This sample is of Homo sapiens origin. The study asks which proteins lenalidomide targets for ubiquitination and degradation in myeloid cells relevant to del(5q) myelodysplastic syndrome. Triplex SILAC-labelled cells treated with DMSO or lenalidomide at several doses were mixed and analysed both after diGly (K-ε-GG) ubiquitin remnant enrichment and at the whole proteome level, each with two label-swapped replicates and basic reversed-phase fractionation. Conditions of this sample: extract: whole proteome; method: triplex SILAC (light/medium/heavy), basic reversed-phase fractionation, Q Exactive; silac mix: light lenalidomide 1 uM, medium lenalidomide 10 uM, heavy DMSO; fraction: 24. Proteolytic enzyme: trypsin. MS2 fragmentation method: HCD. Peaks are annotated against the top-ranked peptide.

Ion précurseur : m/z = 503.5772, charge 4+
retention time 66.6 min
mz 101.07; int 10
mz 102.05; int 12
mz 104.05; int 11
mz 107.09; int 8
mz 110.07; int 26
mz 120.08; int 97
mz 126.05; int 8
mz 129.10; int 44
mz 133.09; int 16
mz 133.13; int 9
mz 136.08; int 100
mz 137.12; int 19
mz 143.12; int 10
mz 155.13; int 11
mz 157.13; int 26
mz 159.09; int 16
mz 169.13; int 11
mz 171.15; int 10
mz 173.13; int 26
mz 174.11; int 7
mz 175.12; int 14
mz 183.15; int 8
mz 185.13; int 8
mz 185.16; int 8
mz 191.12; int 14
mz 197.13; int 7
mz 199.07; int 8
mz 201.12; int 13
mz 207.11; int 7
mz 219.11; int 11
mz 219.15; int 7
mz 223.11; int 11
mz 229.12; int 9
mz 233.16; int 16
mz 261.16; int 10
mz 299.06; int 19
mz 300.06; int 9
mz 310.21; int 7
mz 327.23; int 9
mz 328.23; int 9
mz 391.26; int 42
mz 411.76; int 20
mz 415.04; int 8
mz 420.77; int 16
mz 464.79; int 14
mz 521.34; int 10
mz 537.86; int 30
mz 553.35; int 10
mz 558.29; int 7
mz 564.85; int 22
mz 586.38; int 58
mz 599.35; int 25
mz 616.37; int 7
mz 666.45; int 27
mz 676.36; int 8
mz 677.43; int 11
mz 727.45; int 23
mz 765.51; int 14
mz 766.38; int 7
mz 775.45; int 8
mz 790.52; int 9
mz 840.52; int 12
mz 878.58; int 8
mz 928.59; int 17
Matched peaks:
b2-17^2+ 120.08
y10^2+ 586.38
y10^3+ 391.26
y9^2+ 537.86
y5 666.45
immonium H 110.07
b5 599.35
b6 727.45
b7-18^2+ 411.76
b7^2+ 420.77
y1 175.12
b7 840.52
immonium E 102.05
y4 553.35
y7 878.58
PVL internal 310.21
Proposed peptide: RVTLEKLPPVLVLHLKR
Conf.: 0.99
PTMs: none | Chemical formula: C94H167N27O21 | Calculated monoisotopic mass: 2010.2830 Da | Precursor mass error: -1.6 ppm | Protein match: Ubiquitin carboxyl-terminal hydrolase 10 (USP10, Q14694) | Order not fixed by the main ion series: R1-E5, P9-V10, L11-V12, H14-K16